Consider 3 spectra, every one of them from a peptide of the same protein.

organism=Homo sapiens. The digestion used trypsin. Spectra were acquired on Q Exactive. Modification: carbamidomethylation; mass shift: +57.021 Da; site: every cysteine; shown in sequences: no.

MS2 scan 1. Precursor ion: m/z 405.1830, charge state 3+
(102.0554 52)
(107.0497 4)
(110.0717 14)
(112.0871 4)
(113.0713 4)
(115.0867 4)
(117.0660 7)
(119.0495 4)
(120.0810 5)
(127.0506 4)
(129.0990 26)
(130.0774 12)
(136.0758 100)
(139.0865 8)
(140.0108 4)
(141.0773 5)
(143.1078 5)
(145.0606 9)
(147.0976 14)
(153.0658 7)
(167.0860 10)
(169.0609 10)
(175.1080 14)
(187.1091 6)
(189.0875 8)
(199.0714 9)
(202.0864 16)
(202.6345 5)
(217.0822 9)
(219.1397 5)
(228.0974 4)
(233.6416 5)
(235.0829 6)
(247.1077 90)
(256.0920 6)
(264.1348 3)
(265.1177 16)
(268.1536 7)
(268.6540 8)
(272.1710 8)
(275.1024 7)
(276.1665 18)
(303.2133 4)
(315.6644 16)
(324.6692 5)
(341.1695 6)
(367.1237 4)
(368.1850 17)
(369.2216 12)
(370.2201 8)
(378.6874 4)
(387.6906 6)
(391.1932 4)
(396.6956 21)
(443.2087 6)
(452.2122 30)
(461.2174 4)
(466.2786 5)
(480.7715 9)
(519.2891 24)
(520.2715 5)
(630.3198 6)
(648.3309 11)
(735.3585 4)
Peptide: EYEGSEDTRK (0.99)
Peak labels: 102.0554 [a1]; 112.0871 [imm R-NH3]; 117.0660 [int. GS-CO]; 127.0506 [int. GS-H2O]; 136.0758 [imm Y]; 145.0606 [int. GS]; 189.0875 [int. SE-CO]; 199.0714 [int. SE-H2O]; 202.6345 [y3²⁺]; 217.0822 [int. SE]; 265.1177 [a2]; 275.1024 [b2-H2O]; 303.2133 [y2]; 315.6644 [y5-H2O²⁺]; 324.6692 [y5²⁺]; 368.1850 [y6²⁺]; 387.6906 [y7-H2O²⁺]; 396.6956 [y7²⁺]; 452.2122 [y8-H2O²⁺]; 461.2174 [y8²⁺]; 519.2891 [y4]; 630.3198 [y5-H2O]; 648.3309 [y5]; 735.3585 [y6]

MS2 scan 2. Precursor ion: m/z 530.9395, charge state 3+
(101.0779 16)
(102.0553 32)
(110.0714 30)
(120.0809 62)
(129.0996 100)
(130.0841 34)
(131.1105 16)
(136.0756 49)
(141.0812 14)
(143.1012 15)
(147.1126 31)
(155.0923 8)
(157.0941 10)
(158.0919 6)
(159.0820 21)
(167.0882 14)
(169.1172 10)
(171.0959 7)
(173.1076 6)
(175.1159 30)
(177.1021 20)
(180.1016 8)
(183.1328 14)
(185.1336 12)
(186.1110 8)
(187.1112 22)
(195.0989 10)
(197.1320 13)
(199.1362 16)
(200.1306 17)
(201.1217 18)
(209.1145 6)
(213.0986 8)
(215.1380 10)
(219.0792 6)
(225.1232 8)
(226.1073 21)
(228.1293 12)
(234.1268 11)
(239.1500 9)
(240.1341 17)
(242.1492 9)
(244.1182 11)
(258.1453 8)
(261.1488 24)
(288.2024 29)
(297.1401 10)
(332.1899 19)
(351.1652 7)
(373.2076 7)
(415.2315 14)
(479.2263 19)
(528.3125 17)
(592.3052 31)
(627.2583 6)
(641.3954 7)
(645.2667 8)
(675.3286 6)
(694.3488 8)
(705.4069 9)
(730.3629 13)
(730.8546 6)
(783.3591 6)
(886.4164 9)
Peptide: IQKEEEEILM(ox)ANK (0.99)
Peak labels: 102.0553 [imm E]; 130.0841 [y1-NH3]; 147.1126 [y1]; 225.1232 [b2-NH3]; 242.1492 [b2]; 332.1899 [y3]; 415.2315 [y4-CH4SO]; 479.2263 [y4]; 528.3125 [y5-CH4SO]; 592.3052 [y5]; 641.3954 [y6-CH4SO]; 675.3286 [y11²⁺]; 705.4069 [y6]; 730.3629 [y12-H2O²⁺]; 730.8546 [y12-NH3²⁺]; 886.4164 [b7]

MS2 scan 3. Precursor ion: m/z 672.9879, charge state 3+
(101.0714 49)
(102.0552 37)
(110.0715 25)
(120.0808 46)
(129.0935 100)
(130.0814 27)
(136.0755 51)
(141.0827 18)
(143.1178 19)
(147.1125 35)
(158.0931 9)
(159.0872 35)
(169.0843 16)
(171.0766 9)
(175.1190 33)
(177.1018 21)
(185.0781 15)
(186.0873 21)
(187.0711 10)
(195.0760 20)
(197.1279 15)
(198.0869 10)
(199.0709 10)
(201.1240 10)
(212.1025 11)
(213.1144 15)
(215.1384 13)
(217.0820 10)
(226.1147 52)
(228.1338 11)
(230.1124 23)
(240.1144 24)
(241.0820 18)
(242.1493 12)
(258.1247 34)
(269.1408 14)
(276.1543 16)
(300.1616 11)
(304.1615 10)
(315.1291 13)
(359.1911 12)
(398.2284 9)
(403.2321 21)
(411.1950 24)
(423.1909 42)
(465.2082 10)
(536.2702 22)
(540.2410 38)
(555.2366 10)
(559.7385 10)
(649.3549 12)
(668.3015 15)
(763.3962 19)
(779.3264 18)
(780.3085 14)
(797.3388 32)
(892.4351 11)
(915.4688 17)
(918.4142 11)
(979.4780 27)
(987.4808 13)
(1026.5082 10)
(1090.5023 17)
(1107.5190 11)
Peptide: QEPQGQEIQSENLIM(ox)EK (0.99)
Peak labels: 101.0714 [a1]; 102.0552 [imm E]; 147.1125 [y1]; 212.1025 [y3²⁺]; 230.1124 [a2]; 241.0820 [b2-NH3]; 276.1543 [y2]; 315.1291 [int. GQE]; 359.1911 [y3-CH4SO]; 411.1950 [int. PQGQ]; 423.1909 [y3]; 465.2082 [b4-H2O]; 536.2702 [y4]; 540.2410 [b5]; 649.3549 [y5]; 668.3015 [b6]; 763.3962 [y6]; 779.3264 [b7-H2O]; 780.3085 [b7-NH3]; 797.3388 [b7]; 892.4351 [y7]; 915.4688 [y8-CH4SO]; 979.4780 [y8]; 1090.5023 [y9-NH3]; 1107.5190 [y9]

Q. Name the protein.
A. Angiomotin (AMOT, Q4VCS5).

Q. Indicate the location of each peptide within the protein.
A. QEPQGQEIQSENLIMEK (78-94), EYEGSEDTRK (526-535), IQKEEEEILMANK (727-739).

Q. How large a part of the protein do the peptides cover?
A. They cover 4% of the protein, 40 of its 1084 residues.